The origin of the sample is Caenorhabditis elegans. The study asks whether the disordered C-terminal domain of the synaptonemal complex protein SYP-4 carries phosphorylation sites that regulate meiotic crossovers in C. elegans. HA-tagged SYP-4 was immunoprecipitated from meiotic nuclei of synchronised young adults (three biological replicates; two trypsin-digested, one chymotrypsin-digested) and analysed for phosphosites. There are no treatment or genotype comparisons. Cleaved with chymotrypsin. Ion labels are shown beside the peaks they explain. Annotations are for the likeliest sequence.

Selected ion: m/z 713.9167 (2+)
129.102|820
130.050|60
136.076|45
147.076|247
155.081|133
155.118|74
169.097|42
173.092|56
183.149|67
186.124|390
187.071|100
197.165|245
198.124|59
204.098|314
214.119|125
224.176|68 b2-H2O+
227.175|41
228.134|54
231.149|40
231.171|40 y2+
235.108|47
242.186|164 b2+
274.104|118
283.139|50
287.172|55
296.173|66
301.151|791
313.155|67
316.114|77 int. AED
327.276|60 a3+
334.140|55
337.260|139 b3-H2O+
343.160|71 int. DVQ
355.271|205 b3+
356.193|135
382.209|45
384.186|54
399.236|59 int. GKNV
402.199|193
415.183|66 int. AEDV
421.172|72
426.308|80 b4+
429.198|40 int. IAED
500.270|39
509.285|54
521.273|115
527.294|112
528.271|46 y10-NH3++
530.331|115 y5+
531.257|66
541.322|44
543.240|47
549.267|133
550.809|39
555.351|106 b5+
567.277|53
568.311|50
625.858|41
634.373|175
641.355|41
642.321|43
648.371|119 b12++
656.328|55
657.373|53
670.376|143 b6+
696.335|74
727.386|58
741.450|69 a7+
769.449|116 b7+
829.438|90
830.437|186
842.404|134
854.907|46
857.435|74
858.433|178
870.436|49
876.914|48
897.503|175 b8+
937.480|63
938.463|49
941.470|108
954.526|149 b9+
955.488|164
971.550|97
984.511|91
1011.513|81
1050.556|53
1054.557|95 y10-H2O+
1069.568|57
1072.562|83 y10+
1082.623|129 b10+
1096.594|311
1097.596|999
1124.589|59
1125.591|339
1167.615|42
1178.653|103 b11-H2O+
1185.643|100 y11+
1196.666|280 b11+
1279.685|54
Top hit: KLIAEDVQGKNVL - 99%
Modified residues: none | Calculated monoisotopic mass: 1425.8191 Da | Species: Caenorhabditis elegans | Neutral mass: 1425.819 Da | Residues the ladder does not order: K1-L2